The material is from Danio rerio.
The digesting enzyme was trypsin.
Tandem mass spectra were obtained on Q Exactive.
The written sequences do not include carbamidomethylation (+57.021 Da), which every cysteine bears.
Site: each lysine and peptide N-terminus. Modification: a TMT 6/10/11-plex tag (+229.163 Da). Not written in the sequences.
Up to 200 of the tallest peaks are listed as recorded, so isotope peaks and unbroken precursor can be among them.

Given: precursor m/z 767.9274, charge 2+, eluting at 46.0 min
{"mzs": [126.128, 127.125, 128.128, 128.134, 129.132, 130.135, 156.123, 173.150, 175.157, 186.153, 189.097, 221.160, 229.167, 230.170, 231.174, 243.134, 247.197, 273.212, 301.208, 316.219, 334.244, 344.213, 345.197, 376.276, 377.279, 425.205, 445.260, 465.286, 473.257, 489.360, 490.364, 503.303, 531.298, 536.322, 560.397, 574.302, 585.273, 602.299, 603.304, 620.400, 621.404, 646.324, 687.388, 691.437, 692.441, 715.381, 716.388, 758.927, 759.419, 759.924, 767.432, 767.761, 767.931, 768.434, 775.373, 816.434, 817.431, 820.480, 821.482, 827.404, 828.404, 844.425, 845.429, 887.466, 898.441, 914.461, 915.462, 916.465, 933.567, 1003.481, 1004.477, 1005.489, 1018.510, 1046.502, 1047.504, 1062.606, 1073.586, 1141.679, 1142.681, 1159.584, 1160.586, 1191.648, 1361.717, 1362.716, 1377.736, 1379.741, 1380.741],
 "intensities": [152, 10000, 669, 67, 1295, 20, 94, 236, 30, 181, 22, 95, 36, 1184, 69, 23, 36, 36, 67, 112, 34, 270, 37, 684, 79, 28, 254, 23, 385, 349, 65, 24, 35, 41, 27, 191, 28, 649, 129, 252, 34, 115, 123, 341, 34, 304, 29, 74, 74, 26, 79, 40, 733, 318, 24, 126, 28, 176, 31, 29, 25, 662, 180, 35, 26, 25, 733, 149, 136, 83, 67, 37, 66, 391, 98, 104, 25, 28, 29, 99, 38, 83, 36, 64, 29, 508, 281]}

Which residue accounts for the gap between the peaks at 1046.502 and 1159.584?
The match is leucine or isoleucine (L/I): gap 113.082, residue mass 113.084.

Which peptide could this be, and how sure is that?
NEELEAMIK
Reliability: confident

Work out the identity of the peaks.
| m/z | ion |
|---|---|
| 376.276 | y_1 |
| 489.360 | y_2 |
| 620.400 | y_3 |
| 691.437 | y_4 |
| 820.480 | y_5 |
| 933.567 | y_6 |
| 1062.606 | y_7 |
| 1191.648 | y_8 |
| 344.213 | b_1 |
| 473.257 | b_2 |
| 602.299 | b_3 |
| 715.381 | b_4 |
| 844.425 | b_5 |
| 915.462 | b_6 |
| 1046.502 | b_7 |
| 1159.584 | b_8 |
| 585.273 | b_3-NH3 |
| 827.404 | b_5-NH3 |
| 898.441 | b_6-NH3 |
| 316.219 | a_1 |
| 445.260 | a_2 |
| 574.302 | a_3 |
| 687.388 | a_4 |
| 816.434 | a_5 |
| 887.466 | a_6 |
| 1018.510 | a_7 |
| 758.927 | prec-H2O 2+ |
| 759.419 | prec-NH3 2+ |
| 767.931 | prec 2+ |
| 243.134 | EL internal |
| 230.170 | cleaved tag |
| 126.128 | reporter ion |
| 127.125 | reporter ion |
| 128.128 | reporter ion |
| 128.134 | reporter ion |
| 129.132 | reporter ion |
| 130.135 | reporter ion |
| 231.174 | cleaved tag 13C |
| 377.279 | y_1 13C |
| 490.364 | y_2 13C |
| 603.304 | b_3 13C |
| 621.404 | y_3 13C |
| 692.441 | y_4 13C |
| 716.388 | b_4 13C |
| 759.924 | prec-NH3 2+ 13C |
| 768.434 | prec 2+ 13C |
| 817.431 | a_5 13C |
| 821.482 | y_5 13C |
| 828.404 | b_5-NH3 13C |
| 845.429 | b_5 13C |
| 916.465 | b_6 13C |
| 1047.504 | b_7 13C |
| 1160.586 | b_8 13C |
Apparently also in the isolation window: ATEDELDKYSEALK (3+, m/z 767.09): b_3 531.298, y_3 560.397, b_4 646.324, b_5 775.373, b_7 1003.481